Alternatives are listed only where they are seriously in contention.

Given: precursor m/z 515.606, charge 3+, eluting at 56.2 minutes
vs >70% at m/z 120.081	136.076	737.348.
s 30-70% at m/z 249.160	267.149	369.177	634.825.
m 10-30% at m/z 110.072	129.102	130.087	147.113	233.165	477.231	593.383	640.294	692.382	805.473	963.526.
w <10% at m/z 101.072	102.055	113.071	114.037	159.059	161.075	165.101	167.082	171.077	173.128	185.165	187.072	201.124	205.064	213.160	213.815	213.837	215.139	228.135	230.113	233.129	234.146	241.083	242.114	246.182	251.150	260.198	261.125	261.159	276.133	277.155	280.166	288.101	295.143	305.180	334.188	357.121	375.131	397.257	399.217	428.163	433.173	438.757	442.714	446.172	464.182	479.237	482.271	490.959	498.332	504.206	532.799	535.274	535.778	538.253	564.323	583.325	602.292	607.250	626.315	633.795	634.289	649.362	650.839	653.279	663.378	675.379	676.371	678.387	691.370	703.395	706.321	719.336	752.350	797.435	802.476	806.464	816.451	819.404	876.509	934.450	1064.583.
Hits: {"YICTTSAIQNRFK": 0.90}
Molecular formula: C68H109N19O20S | Calculated monoisotopic mass: 1543.7817 Da | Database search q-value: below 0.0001 | Source protein: ATP-citrate synthase (Acly, Q91V92) | Protein positions: 18-30 | Taxon: Mus musculus | Observed mass: 1543.796 Da
Fragment annotation:
101.072	imm(Q)
120.081	imm(F)
129.102	y_1-H2O+
130.087	y_1-NH3+
136.076	imm(Y)
147.113	y_1+
205.064	int CT
249.160	a_2+
277.155	b_2+
438.757	y_7++
482.271	y_8++
532.799	y_9++
564.323	y_4+
583.325	y_10++
626.315	b_11++
634.825	y_11++
691.370	y_12++
692.382	y_5+
805.473	y_6+
876.509	y_7+
963.526	y_8+
1064.583	y_9+
Apparently also in the isolation window: FFPYGDASK, charge 2, m/z 516.25; its peaks: y_2+ 234.146, b_2+ 295.143, y_3+ 305.180, y_5+ 477.231, y_6+ 640.294, y_7+ 737.348

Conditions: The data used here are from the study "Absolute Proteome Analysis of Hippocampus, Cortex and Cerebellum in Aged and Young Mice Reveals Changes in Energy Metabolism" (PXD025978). The sample was taken from Mus musculus. Recorded for this sample: strain: C57BL/10J; extract: SDS lysate, MED FASP LysC and trypsin digest. Proteins were subjected to digestion with trypsin. The peptide ions were fragmented by HCD; the mass spectrometer was Q Exactive HF.